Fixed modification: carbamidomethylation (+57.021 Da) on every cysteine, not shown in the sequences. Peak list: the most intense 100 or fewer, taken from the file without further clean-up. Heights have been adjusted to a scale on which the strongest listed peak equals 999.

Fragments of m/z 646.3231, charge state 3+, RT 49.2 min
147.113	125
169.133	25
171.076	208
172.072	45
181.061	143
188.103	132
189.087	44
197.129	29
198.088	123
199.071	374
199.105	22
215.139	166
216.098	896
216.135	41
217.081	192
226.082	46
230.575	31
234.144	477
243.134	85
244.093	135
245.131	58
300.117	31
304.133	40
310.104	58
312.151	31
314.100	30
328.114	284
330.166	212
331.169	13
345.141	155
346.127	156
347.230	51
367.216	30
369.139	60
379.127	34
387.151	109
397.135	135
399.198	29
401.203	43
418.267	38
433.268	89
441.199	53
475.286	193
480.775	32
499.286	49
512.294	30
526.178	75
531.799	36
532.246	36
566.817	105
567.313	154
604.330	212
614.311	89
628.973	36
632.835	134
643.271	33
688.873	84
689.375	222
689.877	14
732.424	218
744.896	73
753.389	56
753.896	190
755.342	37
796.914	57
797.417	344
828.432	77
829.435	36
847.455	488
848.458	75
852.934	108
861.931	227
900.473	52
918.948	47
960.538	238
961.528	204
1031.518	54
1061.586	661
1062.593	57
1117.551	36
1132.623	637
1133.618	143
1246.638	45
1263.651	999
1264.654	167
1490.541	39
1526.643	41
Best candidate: TNESEIMATIDKEGAISK [0.99]
PTMs: none | Error: +0.8 ppm | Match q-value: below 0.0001 | Taxon: Sordaria macrospora | Residues whose order the peaks leave open: T1-N2
Matched peaks: [(147.113, "y1"), (188.103, "a2"), (189.087, "internal ES-28"), (197.129, "internal TI-18"), (198.088, "b2-18"), (199.071, "b2-17"), (215.139, "internal TI"), (216.098, "b2"), (216.135, "y2-18"), (217.081, "internal ES"), (226.082, "internal NE-18"), (234.144, "y2"), (243.134, "internal EI"), (244.093, "internal NE"), (245.131, "internal IM"), (304.133, "internal MAT"), (328.114, "b3-17"), (330.166, "internal SEI"), (331.169, "internal SEI isotope"), (345.141, "b3"), (346.127, "internal ESE"), (347.230, "y3"), (401.203, "internal ATID"), (418.267, "y4"), (475.286, "y5"), (480.775, "y9^2+"), (566.817, "y11^2+"), (604.330, "y6"), (688.873, "y13^2+"), (732.424, "y7"), (744.896, "y14-17^2+"), (753.389, "y14^2+"), (796.914, "y15^2+"), (847.455, "y8"), (848.458, "y8 isotope"), (852.934, "y16-17^2+"), (960.538, "y9"), (1061.586, "y10"), (1062.593, "y10 isotope"), (1132.623, "y11"), (1133.618, "y11 isotope"), (1246.638, "y12-17"), (1263.651, "y12"), (1264.654, "y12 isotope")]

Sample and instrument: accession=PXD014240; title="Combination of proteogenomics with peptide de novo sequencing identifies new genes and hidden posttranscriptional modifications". The sample comes from Sordaria macrospora. Enzyme: trypsin.